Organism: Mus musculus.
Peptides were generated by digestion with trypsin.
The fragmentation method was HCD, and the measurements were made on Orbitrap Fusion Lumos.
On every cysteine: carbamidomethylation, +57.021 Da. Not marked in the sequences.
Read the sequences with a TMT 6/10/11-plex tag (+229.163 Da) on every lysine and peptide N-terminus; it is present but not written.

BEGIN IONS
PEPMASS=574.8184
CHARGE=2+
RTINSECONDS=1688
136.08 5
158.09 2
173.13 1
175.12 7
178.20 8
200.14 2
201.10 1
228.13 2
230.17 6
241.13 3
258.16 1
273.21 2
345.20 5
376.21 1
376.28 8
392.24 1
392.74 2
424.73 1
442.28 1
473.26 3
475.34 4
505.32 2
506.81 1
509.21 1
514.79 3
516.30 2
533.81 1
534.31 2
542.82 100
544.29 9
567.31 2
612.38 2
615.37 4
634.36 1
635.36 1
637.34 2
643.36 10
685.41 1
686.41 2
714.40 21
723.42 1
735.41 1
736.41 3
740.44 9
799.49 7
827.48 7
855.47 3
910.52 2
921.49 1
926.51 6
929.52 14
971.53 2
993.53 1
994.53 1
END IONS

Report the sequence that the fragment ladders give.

The precursor sits at m/z 574.8184 with charge 2+, so the neutral mass is 1147.622 Da.

b ladder, starting at 1.007 for a proton, read from the N-terminus:
b1 345.20: +344.19 = D with the terminal +229.16
b2 473.26: +128.06 = Q
b3 544.29: +71.03 = A
b4 643.36: +99.07 = V
b5 714.40: +71.04 = A
b6 827.48: +113.08 = L/I
Gap from the last b ion to MH+ - H2O: 303.14 = a gap, perhaps M(+15.99) + R

The steps fix DQAVAL{303.14}, where a mass stands for residues that they leave open. Leu and Ile weigh the same, so both are written L.

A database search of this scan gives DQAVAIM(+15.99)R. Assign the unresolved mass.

303.14 Da is M(+15.99)R, whose residues add up to 303.137.
Peptide mass: 1147.622 Da (calculated).

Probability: 99%
Peak identities:
y1-NH3 158.09
y1 175.12
tag ion 230.17
y2-CH4SO 258.16
b1 345.20
y4-CH4SO 442.28
b2 473.26
a3 516.30
prec-CH4SO(2+) 542.82
b3 544.29
y6-CH4SO 612.38
a4 615.37
b4 643.36
a5 686.41
b5 714.40
y7-CH4SO 740.44
a6 799.49
b6 827.48
b7-CH4SO 910.52